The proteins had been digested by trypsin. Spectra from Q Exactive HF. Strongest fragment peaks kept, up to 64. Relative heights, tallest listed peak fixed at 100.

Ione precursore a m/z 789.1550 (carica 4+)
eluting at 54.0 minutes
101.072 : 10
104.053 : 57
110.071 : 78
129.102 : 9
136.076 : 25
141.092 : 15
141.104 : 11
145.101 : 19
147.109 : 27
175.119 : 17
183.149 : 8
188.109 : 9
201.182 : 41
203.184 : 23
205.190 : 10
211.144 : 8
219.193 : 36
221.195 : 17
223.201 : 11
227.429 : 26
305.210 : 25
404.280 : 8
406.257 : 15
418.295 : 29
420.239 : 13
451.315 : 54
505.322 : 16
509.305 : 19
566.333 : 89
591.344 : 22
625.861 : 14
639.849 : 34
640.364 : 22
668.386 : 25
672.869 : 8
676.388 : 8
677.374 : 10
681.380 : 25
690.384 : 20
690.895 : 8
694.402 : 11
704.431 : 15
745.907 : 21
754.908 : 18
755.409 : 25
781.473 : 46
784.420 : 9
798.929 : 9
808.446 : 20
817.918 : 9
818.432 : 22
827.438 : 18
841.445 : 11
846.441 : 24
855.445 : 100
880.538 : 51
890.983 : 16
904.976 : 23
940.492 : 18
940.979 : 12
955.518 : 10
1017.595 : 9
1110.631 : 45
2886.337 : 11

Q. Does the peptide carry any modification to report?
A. The answer is yes: an iTRAQ 8-plex tag on the N-terminus and an iTRAQ 8-plex tag on K23.

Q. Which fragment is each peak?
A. {"451.32": "y1", "694.40": "y3", "808.45": "y4", "955.52": "y5", "406.26": "b1", "505.32": "b2", "668.39": "b3", "781.47": "b4", "880.54": "b5", "1017.60": "b6", "509.31": "b6(2+)", "566.33": "b7(2+)", "639.85": "b8(2+)", "690.38": "b9(2+)", "754.91": "b10(2+)", "855.45": "b13(2+)", "904.98": "b14(2+)", "940.49": "b15(2+)", "676.39": "y3-H2O", "677.37": "y3-NH3", "681.38": "b9-H2O(2+)", "745.91": "b10-H2O(2+)", "817.92": "b12-H2O(2+)", "818.43": "b12-NH3(2+)", "846.44": "b13-H2O(2+)", "101.07": "imm(Q)", "104.05": "imm(M)", "110.07": "imm(H)", "136.08": "imm(Y)", "305.21": "tag ion", "755.41": "b10(2+)+i"}

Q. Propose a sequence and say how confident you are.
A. (+304.21)-TVYLVHNFTESGGVAMGMFNQDK(+304.21)
How sure: 0.99
Runners-up: n/a